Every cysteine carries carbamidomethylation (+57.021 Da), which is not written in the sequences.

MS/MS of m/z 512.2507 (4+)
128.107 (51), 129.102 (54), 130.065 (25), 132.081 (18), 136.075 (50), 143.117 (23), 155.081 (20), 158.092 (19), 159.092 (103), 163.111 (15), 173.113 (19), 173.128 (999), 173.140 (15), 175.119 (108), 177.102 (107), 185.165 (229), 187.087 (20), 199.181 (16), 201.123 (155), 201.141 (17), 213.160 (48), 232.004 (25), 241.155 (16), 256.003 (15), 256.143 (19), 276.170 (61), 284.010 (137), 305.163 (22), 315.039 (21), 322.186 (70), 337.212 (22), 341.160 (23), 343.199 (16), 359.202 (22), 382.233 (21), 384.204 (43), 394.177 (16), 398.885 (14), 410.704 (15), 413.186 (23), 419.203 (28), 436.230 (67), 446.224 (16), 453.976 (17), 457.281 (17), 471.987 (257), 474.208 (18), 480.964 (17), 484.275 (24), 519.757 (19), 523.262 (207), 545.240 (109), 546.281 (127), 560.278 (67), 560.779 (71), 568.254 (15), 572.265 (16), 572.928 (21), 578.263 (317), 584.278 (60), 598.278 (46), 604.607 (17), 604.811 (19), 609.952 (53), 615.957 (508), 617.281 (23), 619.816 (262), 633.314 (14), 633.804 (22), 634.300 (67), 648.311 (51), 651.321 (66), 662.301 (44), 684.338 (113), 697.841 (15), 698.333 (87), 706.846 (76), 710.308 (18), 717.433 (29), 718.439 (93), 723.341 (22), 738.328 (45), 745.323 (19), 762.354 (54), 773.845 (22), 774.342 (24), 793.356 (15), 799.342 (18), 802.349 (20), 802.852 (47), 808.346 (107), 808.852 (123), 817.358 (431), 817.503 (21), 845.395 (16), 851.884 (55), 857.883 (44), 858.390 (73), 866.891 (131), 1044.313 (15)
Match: SIIVSAGPWVAFEQSNFR + a calcium ion in place of two protons (+37.947 Da) (site open)
Confidence: 0.90
Alternative assignments: none close
From protein: Beta-crystallin B1 (CRYBB1, P53674); Taxon: Homo sapiens; Neutral mass: 2044.974 Da
Peak labels:
internal GP	155.08
y1-17	158.09
imm(W)	159.09
a2	173.13
y1	175.12
internal IV-28	185.17
b2	201.12
internal IV	213.16
y2-17	305.16
y2	322.19
internal GPW	341.16
y3-17	419.20
y3	436.23
y4	523.26
y5-18	633.31
y5-17	634.30
y5	651.32
y12^2	738.33
y13^2	773.85
y13^2 13C	774.34
y14-18^2	808.35
y14-17^2	808.85
y14^2	817.36
y15-18^2	857.88
y15-18^2 13C	858.39
y15^2	866.89

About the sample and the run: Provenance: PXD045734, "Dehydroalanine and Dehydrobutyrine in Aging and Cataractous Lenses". The sample was sourced from Homo sapiens. Experimental condition: material: lens fiber cells; extract: urea-insoluble fraction; lens region: inner nucleus. Digestion protease: trypsin. Instrument and fragmentation method: Q Exactive, HCD.